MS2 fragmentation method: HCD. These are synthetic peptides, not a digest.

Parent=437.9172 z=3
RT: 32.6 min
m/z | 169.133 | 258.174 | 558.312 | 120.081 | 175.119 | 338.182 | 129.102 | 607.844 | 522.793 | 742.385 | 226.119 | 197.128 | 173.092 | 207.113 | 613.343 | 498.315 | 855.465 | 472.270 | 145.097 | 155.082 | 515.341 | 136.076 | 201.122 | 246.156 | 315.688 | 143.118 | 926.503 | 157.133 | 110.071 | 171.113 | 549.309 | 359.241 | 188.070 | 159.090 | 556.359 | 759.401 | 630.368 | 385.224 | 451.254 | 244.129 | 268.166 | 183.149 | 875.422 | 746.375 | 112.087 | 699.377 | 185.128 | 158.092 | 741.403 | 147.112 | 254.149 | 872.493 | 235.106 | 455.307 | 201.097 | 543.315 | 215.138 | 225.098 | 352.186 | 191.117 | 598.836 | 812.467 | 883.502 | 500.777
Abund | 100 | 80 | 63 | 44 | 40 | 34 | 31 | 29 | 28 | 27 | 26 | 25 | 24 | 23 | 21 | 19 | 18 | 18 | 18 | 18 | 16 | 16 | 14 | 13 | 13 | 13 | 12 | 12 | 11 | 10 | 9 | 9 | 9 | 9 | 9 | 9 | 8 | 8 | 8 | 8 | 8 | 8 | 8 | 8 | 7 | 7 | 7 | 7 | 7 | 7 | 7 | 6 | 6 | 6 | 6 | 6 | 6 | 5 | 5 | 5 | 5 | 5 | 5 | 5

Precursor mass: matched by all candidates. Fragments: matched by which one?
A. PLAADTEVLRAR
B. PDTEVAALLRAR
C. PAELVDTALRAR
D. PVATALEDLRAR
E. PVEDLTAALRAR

D, namely PVATALEDLRAR. b and y ions with a match: 5 for A, 5 for B, 5 for C, 13 for D and 7 for E.

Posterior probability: 99%
Peak annotations:
y1 175.119
y2 246.156
y4 515.341
y4++ 258.174
y5 630.368
y5++ 315.688
y7 872.493
y8++ 472.270
y9++ 522.793
y10++ 558.312
y11++ 607.844
b2 197.128
b3 268.166
y1-NH3 158.092
y4-NH3 498.315
y5-NH3 613.343
y6-H2O 741.403
y6-NH3 742.385
y7-NH3 855.465
y8-NH3 926.503
y10-H2O++ 549.309
y11-H2O++ 598.836
a2 169.133
int. VA-CO 143.118
int. AT-CO 145.097
int. AT-H2O 155.082
int. AL-CO 157.133
int. VA 171.113
int. AT 173.092
int. AL 185.128
int. ATA-H2O 226.119
int. ATA 244.129
immonium R-NH3 112.087